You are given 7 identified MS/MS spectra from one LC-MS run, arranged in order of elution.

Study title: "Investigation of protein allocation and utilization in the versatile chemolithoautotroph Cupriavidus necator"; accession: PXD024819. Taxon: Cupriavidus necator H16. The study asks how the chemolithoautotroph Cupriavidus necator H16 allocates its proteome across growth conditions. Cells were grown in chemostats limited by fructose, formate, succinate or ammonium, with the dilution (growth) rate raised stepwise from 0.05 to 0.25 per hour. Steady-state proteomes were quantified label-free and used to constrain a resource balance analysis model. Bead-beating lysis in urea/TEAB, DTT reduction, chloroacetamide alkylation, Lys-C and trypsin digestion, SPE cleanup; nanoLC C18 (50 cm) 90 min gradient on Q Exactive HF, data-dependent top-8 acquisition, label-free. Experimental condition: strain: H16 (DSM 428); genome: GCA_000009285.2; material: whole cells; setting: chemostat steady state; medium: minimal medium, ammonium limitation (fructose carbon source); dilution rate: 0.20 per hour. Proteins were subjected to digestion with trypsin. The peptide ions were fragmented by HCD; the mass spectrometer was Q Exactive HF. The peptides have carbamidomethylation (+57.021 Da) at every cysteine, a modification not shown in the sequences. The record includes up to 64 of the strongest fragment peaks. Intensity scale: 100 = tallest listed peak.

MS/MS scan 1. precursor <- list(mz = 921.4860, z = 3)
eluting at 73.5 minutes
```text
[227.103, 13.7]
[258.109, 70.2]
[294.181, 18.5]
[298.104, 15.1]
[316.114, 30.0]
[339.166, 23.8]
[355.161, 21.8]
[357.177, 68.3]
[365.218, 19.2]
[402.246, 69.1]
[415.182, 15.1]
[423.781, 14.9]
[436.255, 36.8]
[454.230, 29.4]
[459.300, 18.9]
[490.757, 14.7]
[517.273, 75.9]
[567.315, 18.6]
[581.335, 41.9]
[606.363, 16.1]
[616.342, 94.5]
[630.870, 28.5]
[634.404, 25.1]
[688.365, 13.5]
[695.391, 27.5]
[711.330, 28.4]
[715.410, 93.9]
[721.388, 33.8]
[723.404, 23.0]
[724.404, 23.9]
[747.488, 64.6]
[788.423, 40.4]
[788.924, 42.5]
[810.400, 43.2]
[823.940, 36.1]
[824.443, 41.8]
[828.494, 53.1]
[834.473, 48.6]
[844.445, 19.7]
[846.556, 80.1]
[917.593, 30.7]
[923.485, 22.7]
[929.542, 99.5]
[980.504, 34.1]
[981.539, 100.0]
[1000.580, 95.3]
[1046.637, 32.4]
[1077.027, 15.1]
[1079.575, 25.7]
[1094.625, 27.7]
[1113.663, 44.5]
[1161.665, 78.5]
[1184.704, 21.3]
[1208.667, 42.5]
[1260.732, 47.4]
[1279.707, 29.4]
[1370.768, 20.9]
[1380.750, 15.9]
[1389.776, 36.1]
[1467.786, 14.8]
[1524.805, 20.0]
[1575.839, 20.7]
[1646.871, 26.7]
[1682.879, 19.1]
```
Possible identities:
#1 QEVPEGAVLGVGTGSTANLFIDAVAAFK via the M+1 peak: secure
Monoisotopic mass: 2760.4334 Da
Fragment annotation:
```text
[227.103, 13.7] unknown
[258.109, 70.2] b2
[294.181, 18.5] y2
[298.104, 15.1] unknown
[316.114, 30.0] unknown
[339.166, 23.8] b3-H2O
[355.161, 21.8] PEGA internal
[357.177, 68.3] b3
[365.218, 19.2] y3
[402.246, 69.1] unknown
[415.182, 15.1] unknown
[423.781, 14.9] unknown
[436.255, 36.8] y4
[454.230, 29.4] b4
[459.300, 18.9] unknown
[490.757, 14.7] unknown
[517.273, 75.9] unknown
[567.315, 18.6] PEGAVL internal
[581.335, 41.9] unknown
[606.363, 16.1] y6
[616.342, 94.5] unknown
[630.870, 28.5] unknown
[634.404, 25.1] unknown
[688.365, 13.5] unknown
[695.391, 27.5] unknown
[711.330, 28.4] b7
[715.410, 93.9] unknown
[721.388, 33.8] y7
[723.404, 23.0] unknown
[724.404, 23.9] unknown
[747.488, 64.6] unknown
[788.423, 40.4] unknown
[788.924, 42.5] unknown
[810.400, 43.2] b8
[823.940, 36.1] unknown
[824.443, 41.8] unknown
[828.494, 53.1] unknown
[834.473, 48.6] y8
[844.445, 19.7] unknown
[846.556, 80.1] unknown
[917.593, 30.7] unknown
[923.485, 22.7] b9
[929.542, 99.5] unknown
[980.504, 34.1] b10
[981.539, 100.0] y9
[1000.580, 95.3] unknown
[1046.637, 32.4] unknown
[1077.027, 15.1] unknown
[1079.575, 25.7] b11
[1094.625, 27.7] y10
[1113.663, 44.5] unknown
[1161.665, 78.5] unknown
[1184.704, 21.3] unknown
[1208.667, 42.5] y11
[1260.732, 47.4] unknown
[1279.707, 29.4] y12
[1370.768, 20.9] unknown
[1380.750, 15.9] y13
[1389.776, 36.1] unknown
[1467.786, 14.8] y14
[1524.805, 20.0] y15
[1575.839, 20.7] unknown
[1646.871, 26.7] unknown
[1682.879, 19.1] y17
```

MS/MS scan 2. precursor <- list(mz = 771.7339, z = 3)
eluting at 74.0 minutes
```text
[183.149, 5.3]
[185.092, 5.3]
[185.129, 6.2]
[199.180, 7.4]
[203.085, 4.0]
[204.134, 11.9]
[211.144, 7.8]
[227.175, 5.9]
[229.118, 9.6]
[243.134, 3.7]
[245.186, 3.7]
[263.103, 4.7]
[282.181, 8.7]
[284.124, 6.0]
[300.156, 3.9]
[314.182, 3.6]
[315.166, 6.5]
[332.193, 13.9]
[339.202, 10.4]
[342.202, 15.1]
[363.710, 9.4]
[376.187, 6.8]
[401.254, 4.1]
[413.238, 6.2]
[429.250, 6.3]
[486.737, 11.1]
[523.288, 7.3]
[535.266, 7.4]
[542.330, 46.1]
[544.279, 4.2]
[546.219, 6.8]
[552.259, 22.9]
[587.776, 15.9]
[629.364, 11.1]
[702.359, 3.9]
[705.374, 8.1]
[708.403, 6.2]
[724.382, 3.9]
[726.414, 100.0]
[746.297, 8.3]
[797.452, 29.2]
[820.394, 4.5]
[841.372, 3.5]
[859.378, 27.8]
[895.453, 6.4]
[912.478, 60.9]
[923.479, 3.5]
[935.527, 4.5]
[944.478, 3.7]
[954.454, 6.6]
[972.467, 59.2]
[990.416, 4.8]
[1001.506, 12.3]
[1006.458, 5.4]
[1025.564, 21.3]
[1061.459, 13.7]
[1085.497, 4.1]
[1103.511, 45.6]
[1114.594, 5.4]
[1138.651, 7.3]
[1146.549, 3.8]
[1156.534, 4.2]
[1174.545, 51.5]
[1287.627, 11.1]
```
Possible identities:
#1 LPEGFDAELMALLDAPSPLQGK via the M+1 peak: secure
Monoisotopic mass: 2311.1770 Da
Fragment annotation:
```text
[183.149, 5.3] a2
[185.092, 5.3] PS internal
[185.129, 6.2] AL internal
[199.180, 7.4] LL-CO internal
[203.085, 4.0] MA internal
[204.134, 11.9] y2
[211.144, 7.8] b2
[227.175, 5.9] LL internal
[229.118, 9.6] LD internal
[243.134, 3.7] EL internal
[245.186, 3.7] unknown
[263.103, 4.7] FD internal
[282.181, 8.7] unknown
[284.124, 6.0] PEG internal
[300.156, 3.9] LDA internal
[314.182, 3.6] y3-H2O
[315.166, 6.5] y3-NH3
[332.193, 13.9] y3
[339.202, 10.4] PLQ internal
[342.202, 15.1] LLD internal
[363.710, 9.4] y7++
[376.187, 6.8] unknown
[401.254, 4.1] unknown
[413.238, 6.2] ALLD internal
[429.250, 6.3] LMAL internal
[486.737, 11.1] unknown
[523.288, 7.3] PSPLQ internal
[535.266, 7.4] unknown
[542.330, 46.1] y5
[544.279, 4.2] b5
[546.219, 6.8] PEGFD internal
[552.259, 22.9] unknown
[587.776, 15.9] unknown
[629.364, 11.1] y6
[702.359, 3.9] unknown
[705.374, 8.1] unknown
[708.403, 6.2] y7-H2O
[724.382, 3.9] unknown
[726.414, 100.0] y7
[746.297, 8.3] unknown
[797.452, 29.2] y8
[820.394, 4.5] unknown
[841.372, 3.5] b8-H2O
[859.378, 27.8] b8
[895.453, 6.4] y9-NH3
[912.478, 60.9] y9
[923.479, 3.5] unknown
[935.527, 4.5] unknown
[944.478, 3.7] a9
[954.454, 6.6] b9-H2O
[972.467, 59.2] b9
[990.416, 4.8] unknown
[1001.506, 12.3] unknown
[1006.458, 5.4] unknown
[1025.564, 21.3] y10
[1061.459, 13.7] unknown
[1085.497, 4.1] b10-H2O
[1103.511, 45.6] b10
[1114.594, 5.4] unknown
[1138.651, 7.3] y11
[1146.549, 3.8] a11
[1156.534, 4.2] b11-H2O
[1174.545, 51.5] b11
[1287.627, 11.1] b12
```

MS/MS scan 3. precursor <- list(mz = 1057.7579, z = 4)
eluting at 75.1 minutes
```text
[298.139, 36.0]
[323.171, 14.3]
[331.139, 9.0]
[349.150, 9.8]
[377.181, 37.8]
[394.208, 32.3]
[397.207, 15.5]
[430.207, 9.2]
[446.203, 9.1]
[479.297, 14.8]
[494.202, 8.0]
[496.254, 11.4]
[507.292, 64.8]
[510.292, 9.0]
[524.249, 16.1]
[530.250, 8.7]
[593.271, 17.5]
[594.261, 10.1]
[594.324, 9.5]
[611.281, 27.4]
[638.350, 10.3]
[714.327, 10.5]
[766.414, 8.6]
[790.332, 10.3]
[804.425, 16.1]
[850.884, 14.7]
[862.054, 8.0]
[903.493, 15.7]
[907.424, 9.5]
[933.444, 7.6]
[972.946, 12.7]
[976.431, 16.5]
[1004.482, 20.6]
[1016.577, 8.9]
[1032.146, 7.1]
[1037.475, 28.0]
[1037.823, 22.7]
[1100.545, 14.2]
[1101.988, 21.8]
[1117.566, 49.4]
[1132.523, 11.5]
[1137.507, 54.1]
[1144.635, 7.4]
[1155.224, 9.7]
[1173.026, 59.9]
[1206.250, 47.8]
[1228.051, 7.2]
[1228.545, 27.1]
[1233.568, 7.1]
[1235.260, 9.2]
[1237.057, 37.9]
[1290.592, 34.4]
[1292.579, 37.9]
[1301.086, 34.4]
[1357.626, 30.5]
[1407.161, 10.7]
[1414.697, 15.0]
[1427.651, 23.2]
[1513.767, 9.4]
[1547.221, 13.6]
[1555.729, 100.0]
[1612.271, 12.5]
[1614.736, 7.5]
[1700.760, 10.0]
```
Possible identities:
#1 VYNFSPGPAALPAEVLQQAAEEMLSWHGTGVSVMEMSHR via the M+1 peak: secure
Monoisotopic mass: 4226.0024 Da
Fragment annotation:
```text
[298.139, 36.0] PAE internal
[323.171, 14.3] PGPA internal
[331.139, 9.0] NFS-H2O internal
[349.150, 9.8] NFS internal
[377.181, 37.8] b3
[394.208, 32.3] PGPAA internal
[397.207, 15.5] PAEV internal
[430.207, 9.2] unknown
[446.203, 9.1] NFSP internal
[479.297, 14.8] unknown
[494.202, 8.0] unknown
[496.254, 11.4] a4
[507.292, 64.8] PGPAAL internal
[510.292, 9.0] PAEVL internal
[524.249, 16.1] b4
[530.250, 8.7] y4
[593.271, 17.5] b5-H2O
[594.261, 10.1] b5-NH3
[594.324, 9.5] unknown
[611.281, 27.4] b5
[638.350, 10.3] PAEVLQ internal
[714.327, 10.5] y13++
[766.414, 8.6] unknown
[790.332, 10.3] y6
[804.425, 16.1] unknown
[850.884, 14.7] y15++
[862.054, 8.0] unknown
[903.493, 15.7] unknown
[907.424, 9.5] y16++
[933.444, 7.6] b9
[972.946, 12.7] y17++
[976.431, 16.5] y8
[1004.482, 20.6] b10
[1016.577, 8.9] unknown
[1032.146, 7.1] unknown
[1037.475, 28.0] y18++
[1037.823, 22.7] unknown
[1100.545, 14.2] b11-NH3
[1101.988, 21.8] y19++
[1117.566, 49.4] b11
[1132.523, 11.5] y10
[1137.507, 54.1] y20++
[1144.635, 7.4] unknown
[1155.224, 9.7] unknown
[1173.026, 59.9] y21++
[1206.250, 47.8] y34+++
[1228.051, 7.2] y22-H2O++
[1228.545, 27.1] y22-NH3++
[1233.568, 7.1] y11
[1235.260, 9.2] y35+++
[1237.057, 37.9] y22++
[1290.592, 34.4] y12
[1292.579, 37.9] y23-NH3++
[1301.086, 34.4] y23++
[1357.626, 30.5] y24++
[1407.161, 10.7] y25++
[1414.697, 15.0] b14
[1427.651, 23.2] y13
[1513.767, 9.4] b15
[1547.221, 13.6] y28-NH3++
[1555.729, 100.0] y28++
[1612.271, 12.5] y29++
[1614.736, 7.5] unknown
[1700.760, 10.0] y15
```

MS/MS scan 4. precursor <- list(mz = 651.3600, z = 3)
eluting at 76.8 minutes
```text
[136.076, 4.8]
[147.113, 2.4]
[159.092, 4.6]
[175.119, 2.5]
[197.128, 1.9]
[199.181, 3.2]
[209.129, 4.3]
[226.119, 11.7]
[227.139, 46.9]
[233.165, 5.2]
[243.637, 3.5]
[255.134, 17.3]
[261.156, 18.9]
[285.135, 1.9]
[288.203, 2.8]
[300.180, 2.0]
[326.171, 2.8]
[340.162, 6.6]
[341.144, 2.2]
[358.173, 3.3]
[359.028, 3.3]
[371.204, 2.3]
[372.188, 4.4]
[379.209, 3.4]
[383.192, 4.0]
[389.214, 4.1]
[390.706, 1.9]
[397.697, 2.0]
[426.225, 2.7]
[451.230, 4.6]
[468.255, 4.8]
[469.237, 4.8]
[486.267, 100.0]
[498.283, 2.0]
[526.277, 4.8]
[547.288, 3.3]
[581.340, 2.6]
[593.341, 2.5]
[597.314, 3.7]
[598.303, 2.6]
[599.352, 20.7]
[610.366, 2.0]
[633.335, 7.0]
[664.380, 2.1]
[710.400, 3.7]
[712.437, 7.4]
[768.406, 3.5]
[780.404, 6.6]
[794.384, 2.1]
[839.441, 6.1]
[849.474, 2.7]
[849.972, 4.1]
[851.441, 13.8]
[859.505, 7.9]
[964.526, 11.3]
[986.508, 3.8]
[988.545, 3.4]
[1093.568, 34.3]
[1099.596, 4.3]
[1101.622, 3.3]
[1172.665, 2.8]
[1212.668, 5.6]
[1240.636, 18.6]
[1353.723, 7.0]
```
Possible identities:
#1 [Delta:H(2)C(2)]-DLAGIHFALEFLIPQNK: probable
Monoisotopic mass: 1951.0567 Da
Fragment annotation:
```text
[136.076, 4.8] unknown
[147.113, 2.4] y1
[159.092, 4.6] unknown
[175.119, 2.5] unknown
[197.128, 1.9] unknown
[199.181, 3.2] unknown
[209.129, 4.3] unknown
[226.119, 11.7] PQ internal
[227.139, 46.9] a2
[233.165, 5.2] unknown
[243.637, 3.5] y4++
[255.134, 17.3] b2
[261.156, 18.9] y2
[285.135, 1.9] HF internal
[288.203, 2.8] unknown
[300.180, 2.0] y5++
[326.171, 2.8] b3
[340.162, 6.6] PQN internal
[341.144, 2.2] unknown
[358.173, 3.3] unknown
[359.028, 3.3] unknown
[371.204, 2.3] y3-H2O
[372.188, 4.4] y3-NH3
[379.209, 3.4] AGIH internal
[383.192, 4.0] b4
[389.214, 4.1] y3
[390.706, 1.9] b7++
[397.697, 2.0] unknown
[426.225, 2.7] b8++
[451.230, 4.6] unknown
[468.255, 4.8] y4-H2O
[469.237, 4.8] y4-NH3
[486.267, 100.0] y4
[498.283, 2.0] unknown
[526.277, 4.8] unknown
[547.288, 3.3] b10++
[581.340, 2.6] unknown
[593.341, 2.5] unknown
[597.314, 3.7] unknown
[598.303, 2.6] unknown
[599.352, 20.7] y5
[610.366, 2.0] unknown
[633.335, 7.0] b6
[664.380, 2.1] unknown
[710.400, 3.7] unknown
[712.437, 7.4] y6
[768.406, 3.5] unknown
[780.404, 6.6] b7
[794.384, 2.1] unknown
[839.441, 6.1] unknown
[849.474, 2.7] y15++
[849.972, 4.1] y15++ isotope
[851.441, 13.8] b8
[859.505, 7.9] y7
[964.526, 11.3] b9
[986.508, 3.8] unknown
[988.545, 3.4] y8
[1093.568, 34.3] b10
[1099.596, 4.3] unknown
[1101.622, 3.3] y9
[1172.665, 2.8] y10
[1212.668, 5.6] unknown
[1240.636, 18.6] b11
[1353.723, 7.0] b12
```

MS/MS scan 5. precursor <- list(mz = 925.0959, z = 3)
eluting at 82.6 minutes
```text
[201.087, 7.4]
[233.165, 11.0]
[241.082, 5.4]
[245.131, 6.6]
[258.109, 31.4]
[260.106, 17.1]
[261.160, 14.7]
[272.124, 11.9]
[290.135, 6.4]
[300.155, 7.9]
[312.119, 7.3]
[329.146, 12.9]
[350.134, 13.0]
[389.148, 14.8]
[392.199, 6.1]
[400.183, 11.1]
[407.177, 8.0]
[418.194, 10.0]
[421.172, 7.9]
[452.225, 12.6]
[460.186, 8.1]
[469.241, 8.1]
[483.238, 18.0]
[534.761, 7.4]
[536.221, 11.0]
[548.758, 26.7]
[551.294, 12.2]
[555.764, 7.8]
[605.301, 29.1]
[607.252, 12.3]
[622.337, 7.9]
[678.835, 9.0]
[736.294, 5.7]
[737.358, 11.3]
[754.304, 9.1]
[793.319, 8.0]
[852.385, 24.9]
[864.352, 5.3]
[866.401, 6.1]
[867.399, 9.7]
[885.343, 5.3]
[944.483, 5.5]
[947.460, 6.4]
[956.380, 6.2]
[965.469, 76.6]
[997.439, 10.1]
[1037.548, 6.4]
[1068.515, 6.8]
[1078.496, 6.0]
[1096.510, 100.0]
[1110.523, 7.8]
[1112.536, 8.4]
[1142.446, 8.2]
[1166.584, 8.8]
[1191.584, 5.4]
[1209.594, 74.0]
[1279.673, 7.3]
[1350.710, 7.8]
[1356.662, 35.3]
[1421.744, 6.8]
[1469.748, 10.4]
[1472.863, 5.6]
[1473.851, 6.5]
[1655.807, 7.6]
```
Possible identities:
#1 VSHQVADDLMLFLGEYGEAFMQEAA via the M+2 peak: secure
Monoisotopic mass: 2770.2619 Da
Fragment annotation:
```text
[201.087, 7.4] EA internal
[233.165, 11.0] LF-CO internal
[241.082, 5.4] unknown
[245.131, 6.6] LM internal
[258.109, 31.4] QE internal
[260.106, 17.1] MQ internal
[261.160, 14.7] LF internal
[272.124, 11.9] y3-H2O
[290.135, 6.4] y3
[300.155, 7.9] LGE internal
[312.119, 7.3] unknown
[329.146, 12.9] QEA internal
[350.134, 13.0] GEY internal
[389.148, 14.8] MQE internal
[392.199, 6.1] MLF internal
[400.183, 11.1] y4-H2O
[407.177, 8.0] FMQ internal
[418.194, 10.0] y4
[421.172, 7.9] YGEA internal
[452.225, 12.6] b4
[460.186, 8.1] MQEA internal
[469.241, 8.1] unknown
[483.238, 18.0] b9++
[534.761, 7.4] unknown
[536.221, 11.0] FMQE internal
[548.758, 26.7] b10++
[551.294, 12.2] b5
[555.764, 7.8] unknown
[605.301, 29.1] b11++
[607.252, 12.3] unknown
[622.337, 7.9] b6
[678.835, 9.0] b12++
[736.294, 5.7] unknown
[737.358, 11.3] b7
[754.304, 9.1] unknown
[793.319, 8.0] unknown
[852.385, 24.9] b8
[864.352, 5.3] unknown
[866.401, 6.1] unknown
[867.399, 9.7] unknown
[885.343, 5.3] unknown
[944.483, 5.5] unknown
[947.460, 6.4] b9-H2O
[956.380, 6.2] unknown
[965.469, 76.6] b9
[997.439, 10.1] unknown
[1037.548, 6.4] unknown
[1068.515, 6.8] a10
[1078.496, 6.0] b10-H2O
[1096.510, 100.0] b10
[1110.523, 7.8] unknown
[1112.536, 8.4] unknown
[1142.446, 8.2] unknown
[1166.584, 8.8] unknown
[1191.584, 5.4] b11-H2O
[1209.594, 74.0] b11
[1279.673, 7.3] unknown
[1350.710, 7.8] unknown
[1356.662, 35.3] b12
[1421.744, 6.8] unknown
[1469.748, 10.4] b13
[1472.863, 5.6] unknown
[1473.851, 6.5] unknown
[1655.807, 7.6] b15
```

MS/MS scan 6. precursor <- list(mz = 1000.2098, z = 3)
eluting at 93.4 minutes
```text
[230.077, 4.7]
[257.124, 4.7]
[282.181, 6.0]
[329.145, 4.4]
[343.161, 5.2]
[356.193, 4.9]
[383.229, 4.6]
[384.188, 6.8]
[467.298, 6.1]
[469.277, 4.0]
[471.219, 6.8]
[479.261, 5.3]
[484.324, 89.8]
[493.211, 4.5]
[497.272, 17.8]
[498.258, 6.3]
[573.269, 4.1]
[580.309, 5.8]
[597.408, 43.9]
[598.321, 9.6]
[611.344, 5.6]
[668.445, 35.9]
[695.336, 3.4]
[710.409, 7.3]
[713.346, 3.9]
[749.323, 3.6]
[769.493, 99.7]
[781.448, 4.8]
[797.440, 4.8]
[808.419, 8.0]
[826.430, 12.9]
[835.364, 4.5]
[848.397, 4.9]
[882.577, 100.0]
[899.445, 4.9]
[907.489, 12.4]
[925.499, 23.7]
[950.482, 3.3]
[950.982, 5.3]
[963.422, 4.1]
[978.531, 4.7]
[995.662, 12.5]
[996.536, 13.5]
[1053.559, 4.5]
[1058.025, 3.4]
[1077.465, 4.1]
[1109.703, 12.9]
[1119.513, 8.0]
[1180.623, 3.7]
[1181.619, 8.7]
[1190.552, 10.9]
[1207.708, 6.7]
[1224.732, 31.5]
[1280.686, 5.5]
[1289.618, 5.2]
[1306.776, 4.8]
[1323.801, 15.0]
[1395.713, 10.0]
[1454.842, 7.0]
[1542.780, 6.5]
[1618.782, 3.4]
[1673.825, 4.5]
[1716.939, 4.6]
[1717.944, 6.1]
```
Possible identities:
#1 GASPALTDLVAGQVDFMVDNLITALPLVR via the M+2 peak: secure
Monoisotopic mass: 2995.6052 Da
Fragment annotation:
```text
[230.077, 4.7] DN internal
[257.124, 4.7] AGQ internal
[282.181, 6.0] PAL internal
[329.145, 4.4] VDN internal
[343.161, 5.2] QVD internal
[356.193, 4.9] a5
[383.229, 4.6] PALT internal
[384.188, 6.8] b5
[467.298, 6.1] y4-NH3
[469.277, 4.0] a6
[471.219, 6.8] unknown
[479.261, 5.3] b6-H2O
[484.324, 89.8] y4
[493.211, 4.5] VDFM internal
[497.272, 17.8] b6
[498.258, 6.3] PALTD internal
[573.269, 4.1] unknown
[580.309, 5.8] b7-H2O
[597.408, 43.9] y5
[598.321, 9.6] b7
[611.344, 5.6] PALTDL internal
[668.445, 35.9] y6
[695.336, 3.4] b8-H2O
[710.409, 7.3] unknown
[713.346, 3.9] b8
[749.323, 3.6] unknown
[769.493, 99.7] y7
[781.448, 4.8] unknown
[797.440, 4.8] unknown
[808.419, 8.0] b9-H2O
[826.430, 12.9] b9
[835.364, 4.5] unknown
[848.397, 4.9] unknown
[882.577, 100.0] y8
[899.445, 4.9] unknown
[907.489, 12.4] b10-H2O
[925.499, 23.7] b10
[950.482, 3.3] unknown
[950.982, 5.3] unknown
[963.422, 4.1] unknown
[978.531, 4.7] b11-H2O
[995.662, 12.5] y9
[996.536, 13.5] b11
[1053.559, 4.5] b12
[1058.025, 3.4] unknown
[1077.465, 4.1] unknown
[1109.703, 12.9] y10
[1119.513, 8.0] unknown
[1180.623, 3.7] unknown
[1181.619, 8.7] b13
[1190.552, 10.9] unknown
[1207.708, 6.7] y11-NH3
[1224.732, 31.5] y11
[1280.686, 5.5] b14
[1289.618, 5.2] unknown
[1306.776, 4.8] y12-NH3
[1323.801, 15.0] y12
[1395.713, 10.0] b15
[1454.842, 7.0] y13
[1542.780, 6.5] b16
[1618.782, 3.4] unknown
[1673.825, 4.5] b17
[1716.939, 4.6] y15
[1717.944, 6.1] y15 isotope
```

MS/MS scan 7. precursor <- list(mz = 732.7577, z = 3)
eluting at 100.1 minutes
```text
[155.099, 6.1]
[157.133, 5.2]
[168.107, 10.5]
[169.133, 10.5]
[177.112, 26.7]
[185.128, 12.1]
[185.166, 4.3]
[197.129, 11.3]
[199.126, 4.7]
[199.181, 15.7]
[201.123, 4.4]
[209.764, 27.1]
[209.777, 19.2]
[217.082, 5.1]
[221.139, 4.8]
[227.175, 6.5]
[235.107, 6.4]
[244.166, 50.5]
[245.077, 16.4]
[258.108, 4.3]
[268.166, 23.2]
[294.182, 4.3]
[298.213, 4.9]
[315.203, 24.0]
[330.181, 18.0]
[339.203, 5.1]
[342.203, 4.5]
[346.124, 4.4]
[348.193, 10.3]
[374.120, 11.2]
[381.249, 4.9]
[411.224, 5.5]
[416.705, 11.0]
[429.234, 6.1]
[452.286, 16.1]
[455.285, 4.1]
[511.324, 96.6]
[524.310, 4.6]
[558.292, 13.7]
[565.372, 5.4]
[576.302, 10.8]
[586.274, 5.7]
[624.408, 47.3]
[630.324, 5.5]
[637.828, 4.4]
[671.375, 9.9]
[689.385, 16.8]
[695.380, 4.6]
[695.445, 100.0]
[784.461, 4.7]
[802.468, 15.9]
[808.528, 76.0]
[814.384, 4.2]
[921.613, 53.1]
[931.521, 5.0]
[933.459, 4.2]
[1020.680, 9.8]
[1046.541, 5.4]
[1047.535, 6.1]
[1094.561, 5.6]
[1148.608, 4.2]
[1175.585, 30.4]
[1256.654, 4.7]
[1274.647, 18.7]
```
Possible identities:
#1 FSLLDLIEDEVLLALPVAPK via the M+1 peak: secure
Monoisotopic mass: 2194.2501 Da
Fragment annotation:
```text
[155.099, 6.1] unknown
[157.133, 5.2] LA-CO internal
[168.107, 10.5] unknown
[169.133, 10.5] PV-CO internal
[177.112, 26.7] unknown
[185.128, 12.1] LA internal
[185.166, 4.3] unknown
[197.129, 11.3] PV internal
[199.126, 4.7] y4-NH3++
[199.181, 15.7] LL-CO internal
[201.123, 4.4] SL internal
[209.764, 27.1] unknown
[209.777, 19.2] unknown
[217.082, 5.1] ED-CO internal
[221.139, 4.8] unknown
[227.175, 6.5] LL internal
[235.107, 6.4] b2
[244.166, 50.5] y2
[245.077, 16.4] ED internal
[258.108, 4.3] unknown
[268.166, 23.2] PVA internal
[294.182, 4.3] unknown
[298.213, 4.9] LLA internal
[315.203, 24.0] y3
[330.181, 18.0] b3-H2O
[339.203, 5.1] unknown
[342.203, 4.5] LLD internal
[346.124, 4.4] unknown
[348.193, 10.3] b3
[374.120, 11.2] EDE internal
[381.249, 4.9] ALPV internal
[411.224, 5.5] unknown
[416.705, 11.0] unknown
[429.234, 6.1] SLLD internal
[452.286, 16.1] unknown
[455.285, 4.1] LLDL internal
[511.324, 96.6] y5
[524.310, 4.6] unknown
[558.292, 13.7] b5-H2O
[565.372, 5.4] unknown
[576.302, 10.8] b5
[586.274, 5.7] unknown
[624.408, 47.3] y6
[630.324, 5.5] unknown
[637.828, 4.4] unknown
[671.375, 9.9] b6-H2O
[689.385, 16.8] b6
[695.380, 4.6] unknown
[695.445, 100.0] y7
[784.461, 4.7] b7-H2O
[802.468, 15.9] b7
[808.528, 76.0] y8
[814.384, 4.2] unknown
[921.613, 53.1] y9
[931.521, 5.0] b8
[933.459, 4.2] unknown
[1020.680, 9.8] y10
[1046.541, 5.4] b9
[1047.535, 6.1] b9 isotope
[1094.561, 5.6] unknown
[1148.608, 4.2] unknown
[1175.585, 30.4] b10
[1256.654, 4.7] unknown
[1274.647, 18.7] b11
```